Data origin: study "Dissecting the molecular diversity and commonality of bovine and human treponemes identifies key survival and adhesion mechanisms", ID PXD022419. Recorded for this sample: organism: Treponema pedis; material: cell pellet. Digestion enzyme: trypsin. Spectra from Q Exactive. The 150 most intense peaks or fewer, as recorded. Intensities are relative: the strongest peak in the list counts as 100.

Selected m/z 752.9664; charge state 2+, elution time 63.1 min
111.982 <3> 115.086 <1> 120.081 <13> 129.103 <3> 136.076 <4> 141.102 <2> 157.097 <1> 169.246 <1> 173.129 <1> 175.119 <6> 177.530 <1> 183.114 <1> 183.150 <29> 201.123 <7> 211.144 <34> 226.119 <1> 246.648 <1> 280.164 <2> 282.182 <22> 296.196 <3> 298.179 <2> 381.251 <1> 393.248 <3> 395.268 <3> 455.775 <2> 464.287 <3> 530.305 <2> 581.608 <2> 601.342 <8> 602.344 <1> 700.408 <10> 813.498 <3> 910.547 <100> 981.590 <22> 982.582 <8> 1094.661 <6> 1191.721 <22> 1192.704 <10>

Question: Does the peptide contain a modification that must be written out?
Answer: No, there is none to report.

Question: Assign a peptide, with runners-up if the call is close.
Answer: LSLPLAPIVAANGIR - very high

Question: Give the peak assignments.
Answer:
910.55  y9
211.14  LP internal
183.15  LP-CO internal
1191.72  y12
981.59  y10
282.18  PLA internal
700.41  y7
601.34  y6
201.12  b2
1094.66  y11
175.12  y1
393.25  b4-H2O
395.27  LPLA internal
296.20  b3-H2O
813.50  y8
455.78  y9++
530.31  y5
280.16  SLP-H2O internal
298.18  SLP internal
381.25  APIV internal
183.11  b2-H2O
173.13  a2
602.34  y6 isotope

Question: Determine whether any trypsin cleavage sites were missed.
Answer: No site was missed.